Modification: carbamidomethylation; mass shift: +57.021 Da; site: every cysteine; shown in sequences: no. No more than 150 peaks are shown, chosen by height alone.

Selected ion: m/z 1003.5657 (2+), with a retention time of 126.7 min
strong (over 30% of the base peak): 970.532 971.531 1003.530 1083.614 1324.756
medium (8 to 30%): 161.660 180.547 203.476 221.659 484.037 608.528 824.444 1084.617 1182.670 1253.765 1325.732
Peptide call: GDSPVLIAAVIPGSQAAAAGLK (0.60)
Fragment assignments:
  824.44 b9+
  970.53 y11+
  971.53 y11+ M+1
  1083.61 y12+
  1084.62 y12+ M+1
  1182.67 y13+
  1324.76 y15+

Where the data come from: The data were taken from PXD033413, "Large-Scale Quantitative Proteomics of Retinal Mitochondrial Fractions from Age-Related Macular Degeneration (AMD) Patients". Species sampled: Homo sapiens. Conditions of this sample: material: retinal pigment epithelium, organelle-enriched fraction; clinical group: no AMD (Minnesota Grading System stage 1). Peptides were generated by digestion with trypsin. The data come from Orbitrap Fusion Lumos.